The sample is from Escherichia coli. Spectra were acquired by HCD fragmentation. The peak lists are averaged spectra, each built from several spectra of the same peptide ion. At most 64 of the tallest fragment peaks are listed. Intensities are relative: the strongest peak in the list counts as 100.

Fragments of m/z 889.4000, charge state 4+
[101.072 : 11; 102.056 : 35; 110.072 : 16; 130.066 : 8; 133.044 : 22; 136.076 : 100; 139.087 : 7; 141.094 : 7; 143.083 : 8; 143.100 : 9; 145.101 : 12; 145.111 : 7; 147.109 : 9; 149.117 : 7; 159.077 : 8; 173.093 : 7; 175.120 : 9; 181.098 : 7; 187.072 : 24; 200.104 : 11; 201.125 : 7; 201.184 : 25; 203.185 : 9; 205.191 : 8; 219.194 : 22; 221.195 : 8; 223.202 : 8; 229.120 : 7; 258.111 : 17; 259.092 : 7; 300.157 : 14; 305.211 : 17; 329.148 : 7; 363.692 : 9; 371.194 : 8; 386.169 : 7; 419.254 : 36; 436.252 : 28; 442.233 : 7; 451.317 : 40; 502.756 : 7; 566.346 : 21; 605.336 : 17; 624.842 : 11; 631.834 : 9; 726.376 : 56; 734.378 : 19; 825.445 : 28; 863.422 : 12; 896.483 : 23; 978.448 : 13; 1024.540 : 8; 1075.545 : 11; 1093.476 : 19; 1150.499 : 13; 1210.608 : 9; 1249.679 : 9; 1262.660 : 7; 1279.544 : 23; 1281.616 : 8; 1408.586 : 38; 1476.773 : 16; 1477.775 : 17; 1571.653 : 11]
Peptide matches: {"[+304.2054]-NWEEDDGEEYC[+57.0215]TAAADLADAQAVC[+57.0215]DK[+304.2054]": "firm, 99%"}
Chemical formula: C134[13C]14H224N38[15N]2O57S2
Monoisotopic mass: 3553.5711 Da
Share of listed intensity explained: 71%
Cleavages seen: 17 of 25
Order taken from the database: C11-A18, D19-A20
What each peak is:
451.317: y1
566.346: y2
726.376: y3
363.692: y3^2+
825.445: y4
896.483: y5
1024.540: y6
1210.608: y8
419.254: b1
605.336: b2
734.378: b3
863.422: b4
978.448: b5
1093.476: b6
1150.499: b7
1279.544: b8
1408.586: b9
1571.653: b10
143.083: int AA
145.101: int TA-28
159.077: int GE-28
173.093: int TA
187.072: int GE
200.104: int AQ
201.125: int DL-28
229.120: int DL
258.111: int AAD
259.092: int EE
300.157: int ADL
329.148: int AAAD
371.194: int AADL
386.169: int ADAQ
101.072: Q immonium
102.056: E immonium
133.044: C(cam) immonium
136.076: Y immonium
305.211: tag ion